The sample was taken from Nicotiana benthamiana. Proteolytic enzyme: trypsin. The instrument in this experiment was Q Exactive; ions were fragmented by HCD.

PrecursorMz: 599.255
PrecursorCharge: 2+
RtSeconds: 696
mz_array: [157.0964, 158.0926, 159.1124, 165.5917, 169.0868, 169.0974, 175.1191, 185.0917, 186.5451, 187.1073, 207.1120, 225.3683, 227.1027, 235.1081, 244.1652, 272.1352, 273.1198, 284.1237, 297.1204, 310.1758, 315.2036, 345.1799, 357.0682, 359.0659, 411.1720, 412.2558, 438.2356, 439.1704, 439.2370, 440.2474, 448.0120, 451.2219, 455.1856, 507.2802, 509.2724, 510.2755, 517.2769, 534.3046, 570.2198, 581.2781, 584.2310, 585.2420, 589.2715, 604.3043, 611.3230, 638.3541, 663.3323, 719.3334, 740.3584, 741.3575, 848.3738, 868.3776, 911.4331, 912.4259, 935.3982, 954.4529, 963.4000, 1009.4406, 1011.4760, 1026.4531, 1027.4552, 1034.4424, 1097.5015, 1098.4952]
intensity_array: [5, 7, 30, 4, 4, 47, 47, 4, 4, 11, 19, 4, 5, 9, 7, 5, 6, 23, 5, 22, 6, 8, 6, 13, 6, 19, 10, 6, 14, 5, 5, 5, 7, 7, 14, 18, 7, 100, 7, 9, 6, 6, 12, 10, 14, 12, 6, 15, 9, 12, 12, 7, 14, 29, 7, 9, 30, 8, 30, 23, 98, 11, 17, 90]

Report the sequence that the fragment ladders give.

The neutral mass of the precursor (m/z 599.255, 2+) is 1196.495 Da.

From the C-terminus, the y series, with water plus one proton (19.018) as its origin:
y1 175.1191: +156.1013 = R
y? 517.2769: +342.1578 = residues left unassigned
y? 604.3043: +87.0274 = S
y? 719.3334: +115.0291 = D
y? 848.3738: +129.0404 = E
y? 963.4000: +115.0262 = D
y? 1034.4424: +71.0424 = A
Taking the last y ion from MH+ leaves 163.06 = Y

So far the sequence reads YADEDS[gap 342.1578]R, with masses in place of the unread parts.

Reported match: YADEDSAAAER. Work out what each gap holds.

342.1578: AAAE, 342.154 by calculation
The whole peptide comes to 1196.495 Da, against 1196.495 measured.

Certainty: confident
Fragment annotation: 175.1191 y(1); 517.2769 y(5); 604.3043 y(6); 719.3334 y(7); 848.3738 y(8); 963.4000 y(9); 1034.4424 y(10); 235.1081 b(2); 158.0926 y(1)-NH3; 207.1120 a(2)